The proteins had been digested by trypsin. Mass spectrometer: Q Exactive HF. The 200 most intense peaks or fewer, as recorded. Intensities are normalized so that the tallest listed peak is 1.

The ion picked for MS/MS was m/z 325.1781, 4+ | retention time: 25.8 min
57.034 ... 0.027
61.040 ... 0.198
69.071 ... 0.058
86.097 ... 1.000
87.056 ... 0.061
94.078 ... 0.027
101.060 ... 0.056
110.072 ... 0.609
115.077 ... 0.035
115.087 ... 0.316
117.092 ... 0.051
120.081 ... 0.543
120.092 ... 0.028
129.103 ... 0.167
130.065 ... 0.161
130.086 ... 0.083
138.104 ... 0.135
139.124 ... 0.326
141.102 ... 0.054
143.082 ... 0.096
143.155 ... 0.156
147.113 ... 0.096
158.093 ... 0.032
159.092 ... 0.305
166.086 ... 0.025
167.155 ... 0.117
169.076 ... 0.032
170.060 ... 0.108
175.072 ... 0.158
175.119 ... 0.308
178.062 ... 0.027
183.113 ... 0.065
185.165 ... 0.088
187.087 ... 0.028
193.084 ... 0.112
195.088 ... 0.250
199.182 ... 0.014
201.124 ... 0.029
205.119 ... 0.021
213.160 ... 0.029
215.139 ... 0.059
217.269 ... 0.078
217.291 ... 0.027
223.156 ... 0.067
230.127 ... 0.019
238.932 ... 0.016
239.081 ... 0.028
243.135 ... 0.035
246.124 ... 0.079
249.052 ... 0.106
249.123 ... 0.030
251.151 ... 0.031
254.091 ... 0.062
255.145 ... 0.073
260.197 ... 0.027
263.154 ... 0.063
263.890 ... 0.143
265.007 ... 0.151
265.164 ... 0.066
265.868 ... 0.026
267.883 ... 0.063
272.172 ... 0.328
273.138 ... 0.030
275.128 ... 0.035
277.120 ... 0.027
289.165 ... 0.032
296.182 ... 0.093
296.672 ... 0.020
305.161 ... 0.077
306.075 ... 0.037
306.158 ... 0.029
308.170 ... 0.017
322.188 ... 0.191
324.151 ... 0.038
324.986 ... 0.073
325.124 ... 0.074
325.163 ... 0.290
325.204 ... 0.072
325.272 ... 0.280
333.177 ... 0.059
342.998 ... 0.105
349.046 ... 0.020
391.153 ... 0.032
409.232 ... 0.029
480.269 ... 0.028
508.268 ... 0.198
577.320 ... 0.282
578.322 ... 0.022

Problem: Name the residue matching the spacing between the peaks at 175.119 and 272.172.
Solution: Gap of 97.053 observed, consistent with residue mass 97.053 for proline (P).

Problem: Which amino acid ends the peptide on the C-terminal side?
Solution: Arginine, R.

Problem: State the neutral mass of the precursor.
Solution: First m/z − 1.00728, then × 4: 1296.683 Da.

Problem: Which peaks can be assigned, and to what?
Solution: [(86.10, "imm(L/I)"), (87.06, "imm(N)"), (110.07, "imm(H)"), (158.09, "y1-NH3+"), (159.09, "imm(W)"), (175.12, "y1+"), (205.12, "y3++"), (255.15, "y2-NH3+"), (272.17, "y2+"), (289.17, "y5++"), (306.16, "internal-PAH"), (308.17, "internal-GHI"), (409.23, "y3+"), (480.27, "y4+"), (577.32, "y5+"), (578.32, "y5+ 13C")]

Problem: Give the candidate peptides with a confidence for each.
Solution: LNWGHIPAHPR
Probability: 0.95
Also possible: n/a

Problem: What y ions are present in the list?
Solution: y1, y2, y3, y4 and y5.

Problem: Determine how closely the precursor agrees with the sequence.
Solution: Since the calculated m/z is 325.1783, the error works out to -0.5 ppm.